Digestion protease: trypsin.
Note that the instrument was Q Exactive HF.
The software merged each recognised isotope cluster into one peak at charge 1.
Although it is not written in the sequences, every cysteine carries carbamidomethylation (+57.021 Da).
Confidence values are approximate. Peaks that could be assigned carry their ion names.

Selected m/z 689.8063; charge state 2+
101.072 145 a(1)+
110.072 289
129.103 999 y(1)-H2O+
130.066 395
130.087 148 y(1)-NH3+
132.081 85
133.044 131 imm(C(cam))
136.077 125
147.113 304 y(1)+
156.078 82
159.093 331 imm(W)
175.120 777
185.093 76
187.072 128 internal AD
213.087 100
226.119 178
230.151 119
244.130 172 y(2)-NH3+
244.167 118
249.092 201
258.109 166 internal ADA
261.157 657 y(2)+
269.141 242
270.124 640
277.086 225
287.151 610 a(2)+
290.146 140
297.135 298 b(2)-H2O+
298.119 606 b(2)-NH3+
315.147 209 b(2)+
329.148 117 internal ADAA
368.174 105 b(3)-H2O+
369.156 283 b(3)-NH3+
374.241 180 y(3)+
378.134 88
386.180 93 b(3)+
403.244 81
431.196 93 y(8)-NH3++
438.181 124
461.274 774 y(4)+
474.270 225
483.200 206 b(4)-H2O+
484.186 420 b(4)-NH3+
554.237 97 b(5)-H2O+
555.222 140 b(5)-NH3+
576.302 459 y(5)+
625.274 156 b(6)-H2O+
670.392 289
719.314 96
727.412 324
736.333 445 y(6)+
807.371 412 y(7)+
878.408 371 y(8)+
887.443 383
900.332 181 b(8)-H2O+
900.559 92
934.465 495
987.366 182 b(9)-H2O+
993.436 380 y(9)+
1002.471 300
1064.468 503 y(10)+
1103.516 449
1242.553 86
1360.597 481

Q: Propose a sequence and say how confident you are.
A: QWADAACN(+0.98)SINK
Confidence in the match: 0.99
Next best: none close

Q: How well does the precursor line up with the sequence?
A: The calculated value is m/z 689.8064, and the resulting error is -0.2 ppm.

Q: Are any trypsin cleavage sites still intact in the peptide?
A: It has none.

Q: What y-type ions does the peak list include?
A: y1, y2, y3, y4, y5, y6, y7, y8, y9 and y10.